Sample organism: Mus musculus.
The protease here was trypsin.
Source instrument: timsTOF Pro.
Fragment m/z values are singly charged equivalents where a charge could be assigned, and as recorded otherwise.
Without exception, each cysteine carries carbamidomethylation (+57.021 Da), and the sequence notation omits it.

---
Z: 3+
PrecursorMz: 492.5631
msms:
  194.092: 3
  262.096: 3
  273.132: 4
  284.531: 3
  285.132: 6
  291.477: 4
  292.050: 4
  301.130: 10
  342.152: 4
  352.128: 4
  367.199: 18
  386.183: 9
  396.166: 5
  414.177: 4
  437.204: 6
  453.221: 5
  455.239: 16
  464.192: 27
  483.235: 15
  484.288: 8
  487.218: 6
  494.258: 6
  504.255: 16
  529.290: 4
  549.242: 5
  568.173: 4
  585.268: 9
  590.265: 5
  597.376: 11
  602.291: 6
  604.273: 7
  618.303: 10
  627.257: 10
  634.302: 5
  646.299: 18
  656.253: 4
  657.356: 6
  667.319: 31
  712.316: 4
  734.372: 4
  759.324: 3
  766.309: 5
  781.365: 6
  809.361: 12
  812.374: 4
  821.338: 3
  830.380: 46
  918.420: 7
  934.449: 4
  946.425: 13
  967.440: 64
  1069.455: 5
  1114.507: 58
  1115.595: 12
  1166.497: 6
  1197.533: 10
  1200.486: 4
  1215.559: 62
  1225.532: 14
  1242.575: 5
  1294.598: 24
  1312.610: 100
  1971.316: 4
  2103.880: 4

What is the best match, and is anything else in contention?
* YPTFHYYHYGK: 99%

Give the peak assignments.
[(1312.610, "y(10)"), (967.440, "y(7)"), (1215.559, "y(9)"), (1114.507, "y(8)"), (830.380, "y(6)"), (667.319, "y(5)"), (464.192, "HYY internal"), (1294.598, "y(10)-H2O"), (367.199, "y(3)"), (646.299, "b(5)"), (504.255, "y(4)"), (483.235, "PTFH internal"), (809.361, "b(6)"), (618.303, "a(5)"), (301.130, "HY internal"), (627.257, "YYHY internal"), (386.183, "TFH internal"), (285.132, "FH internal"), (781.365, "a(6)"), (549.242, "y(8)-NH3++")]

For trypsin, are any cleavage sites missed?
None were missed.

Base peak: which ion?
m/z 1312.610 = y(10); the last 10 residues (PTFHYYHYGK), charge 1+.

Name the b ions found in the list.
b5 and b6.